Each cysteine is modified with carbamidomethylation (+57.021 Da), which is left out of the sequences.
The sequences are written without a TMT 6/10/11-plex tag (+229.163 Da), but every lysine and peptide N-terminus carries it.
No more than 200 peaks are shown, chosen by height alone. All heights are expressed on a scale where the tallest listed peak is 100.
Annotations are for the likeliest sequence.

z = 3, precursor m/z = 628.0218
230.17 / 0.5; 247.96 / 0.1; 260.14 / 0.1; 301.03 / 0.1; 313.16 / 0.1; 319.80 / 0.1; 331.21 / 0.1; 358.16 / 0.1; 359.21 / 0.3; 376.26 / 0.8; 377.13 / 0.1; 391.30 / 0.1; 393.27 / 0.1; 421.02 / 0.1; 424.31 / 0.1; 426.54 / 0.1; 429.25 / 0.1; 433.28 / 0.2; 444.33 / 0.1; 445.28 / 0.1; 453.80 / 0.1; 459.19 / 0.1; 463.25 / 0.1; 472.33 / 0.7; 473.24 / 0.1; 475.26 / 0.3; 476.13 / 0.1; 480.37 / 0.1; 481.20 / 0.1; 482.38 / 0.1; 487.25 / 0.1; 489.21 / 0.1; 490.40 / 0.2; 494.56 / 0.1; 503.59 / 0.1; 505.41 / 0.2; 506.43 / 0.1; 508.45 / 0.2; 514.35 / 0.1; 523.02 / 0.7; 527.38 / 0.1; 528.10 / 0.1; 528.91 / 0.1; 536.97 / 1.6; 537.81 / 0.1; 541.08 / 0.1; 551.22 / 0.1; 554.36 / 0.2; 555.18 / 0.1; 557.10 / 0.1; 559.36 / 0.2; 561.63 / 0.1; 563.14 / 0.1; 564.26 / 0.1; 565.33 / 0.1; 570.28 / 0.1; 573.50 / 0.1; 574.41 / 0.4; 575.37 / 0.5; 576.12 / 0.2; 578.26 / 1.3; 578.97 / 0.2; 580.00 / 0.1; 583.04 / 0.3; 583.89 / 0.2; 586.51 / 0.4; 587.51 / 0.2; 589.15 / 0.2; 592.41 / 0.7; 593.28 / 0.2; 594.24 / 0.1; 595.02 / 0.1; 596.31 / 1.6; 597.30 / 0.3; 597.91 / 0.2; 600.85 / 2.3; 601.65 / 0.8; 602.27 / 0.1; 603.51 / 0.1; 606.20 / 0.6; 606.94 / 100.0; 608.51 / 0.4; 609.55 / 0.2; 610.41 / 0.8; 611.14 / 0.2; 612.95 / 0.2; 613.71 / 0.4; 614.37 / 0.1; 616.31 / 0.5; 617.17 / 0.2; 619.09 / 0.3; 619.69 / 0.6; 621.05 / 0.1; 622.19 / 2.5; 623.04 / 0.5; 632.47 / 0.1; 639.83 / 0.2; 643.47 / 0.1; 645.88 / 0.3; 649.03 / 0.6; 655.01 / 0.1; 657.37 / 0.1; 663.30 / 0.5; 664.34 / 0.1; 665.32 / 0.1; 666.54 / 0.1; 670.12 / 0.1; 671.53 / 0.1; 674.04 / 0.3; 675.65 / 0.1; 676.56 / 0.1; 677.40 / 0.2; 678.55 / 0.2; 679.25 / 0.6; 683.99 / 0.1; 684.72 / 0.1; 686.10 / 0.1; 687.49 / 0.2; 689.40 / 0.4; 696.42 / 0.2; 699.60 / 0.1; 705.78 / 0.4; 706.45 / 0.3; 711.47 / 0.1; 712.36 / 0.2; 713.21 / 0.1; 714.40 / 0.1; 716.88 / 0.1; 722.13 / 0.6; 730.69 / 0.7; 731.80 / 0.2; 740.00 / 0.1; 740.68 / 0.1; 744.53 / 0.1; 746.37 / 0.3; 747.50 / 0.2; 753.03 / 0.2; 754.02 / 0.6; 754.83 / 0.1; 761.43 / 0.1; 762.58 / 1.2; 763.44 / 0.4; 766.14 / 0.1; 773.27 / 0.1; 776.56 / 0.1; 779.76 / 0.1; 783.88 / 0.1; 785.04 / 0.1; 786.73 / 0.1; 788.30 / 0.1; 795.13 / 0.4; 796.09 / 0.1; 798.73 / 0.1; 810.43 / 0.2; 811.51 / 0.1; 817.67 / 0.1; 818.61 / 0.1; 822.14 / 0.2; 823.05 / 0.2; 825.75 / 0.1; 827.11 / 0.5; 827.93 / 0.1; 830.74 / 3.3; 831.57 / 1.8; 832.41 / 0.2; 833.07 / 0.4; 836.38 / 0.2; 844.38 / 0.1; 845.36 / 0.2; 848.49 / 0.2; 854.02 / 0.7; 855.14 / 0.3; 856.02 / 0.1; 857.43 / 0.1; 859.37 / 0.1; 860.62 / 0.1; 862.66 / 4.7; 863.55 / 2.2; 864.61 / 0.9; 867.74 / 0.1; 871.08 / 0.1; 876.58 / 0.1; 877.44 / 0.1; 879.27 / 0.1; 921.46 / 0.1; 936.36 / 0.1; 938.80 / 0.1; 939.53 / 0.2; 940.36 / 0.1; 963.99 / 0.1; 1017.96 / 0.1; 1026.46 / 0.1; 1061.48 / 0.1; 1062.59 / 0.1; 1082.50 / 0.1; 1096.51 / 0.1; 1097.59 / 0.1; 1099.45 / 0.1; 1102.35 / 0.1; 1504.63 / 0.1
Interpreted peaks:
622.19	precursor-H2O+++
Leading candidate: ELNKEM(+15.99)ASEK
Probability: 60%
Other contenders: another sequence or form, probability 40%

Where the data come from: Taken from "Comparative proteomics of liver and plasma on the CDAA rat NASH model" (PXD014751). The sample was taken from Rattus norvegicus. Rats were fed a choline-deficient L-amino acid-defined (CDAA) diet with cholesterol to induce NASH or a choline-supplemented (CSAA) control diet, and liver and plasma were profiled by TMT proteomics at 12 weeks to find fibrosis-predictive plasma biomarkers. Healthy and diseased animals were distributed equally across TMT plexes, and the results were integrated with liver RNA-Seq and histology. The sample: strain: Han Wistar (RjHan:WI); time: 12 weeks on diet; diet: CDAA and CSAA animals mixed in one TMT plex. Proteins were cut into peptides with trypsin. Instrument = Orbitrap Fusion Lumos; fragmentation = CID. Fragments were measured at unit resolution, so match them within 0.5 m/z.